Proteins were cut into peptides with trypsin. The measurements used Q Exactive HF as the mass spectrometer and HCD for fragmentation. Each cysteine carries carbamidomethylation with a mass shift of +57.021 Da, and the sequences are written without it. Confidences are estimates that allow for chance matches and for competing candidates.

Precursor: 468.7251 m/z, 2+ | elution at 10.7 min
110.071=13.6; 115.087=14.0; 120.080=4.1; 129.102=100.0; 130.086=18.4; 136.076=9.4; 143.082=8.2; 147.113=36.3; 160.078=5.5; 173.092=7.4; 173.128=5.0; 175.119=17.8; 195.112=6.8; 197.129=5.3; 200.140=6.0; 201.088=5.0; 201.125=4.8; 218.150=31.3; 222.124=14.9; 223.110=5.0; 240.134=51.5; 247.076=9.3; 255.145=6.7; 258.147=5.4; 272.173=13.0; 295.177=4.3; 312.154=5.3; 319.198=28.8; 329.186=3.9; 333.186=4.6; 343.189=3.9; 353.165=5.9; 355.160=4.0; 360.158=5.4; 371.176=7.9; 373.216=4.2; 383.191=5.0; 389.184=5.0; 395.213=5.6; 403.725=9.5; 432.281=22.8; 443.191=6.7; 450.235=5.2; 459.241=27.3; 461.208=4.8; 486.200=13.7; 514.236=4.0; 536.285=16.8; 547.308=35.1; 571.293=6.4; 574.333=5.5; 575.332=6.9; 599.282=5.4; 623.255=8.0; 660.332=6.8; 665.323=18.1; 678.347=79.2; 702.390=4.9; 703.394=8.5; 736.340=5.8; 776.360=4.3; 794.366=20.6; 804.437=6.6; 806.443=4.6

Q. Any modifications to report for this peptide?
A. No, there is none to report.

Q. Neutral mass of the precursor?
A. 935.436 Da. Working: subtract the proton mass 1.00728 from the m/z, then multiply by 2.

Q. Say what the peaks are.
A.
y1 175.12
y2 272.17
y3 373.22
y4 536.29
y5 665.32
y6 794.37
b2 143.08
y2-NH3 255.15
y6-H2O 776.36
a2 115.09
imm Y 136.08

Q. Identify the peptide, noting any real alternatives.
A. AAEEYTPR
Chance of being right: 99%
Probably mixed in: EKMDLTAK/2 at m/z 468.25, with y1 147.11, y2 218.15, b2 258.15, y3 319.20, b3 389.18, y4 432.28, y5 547.31, y6 678.35, y7 806.44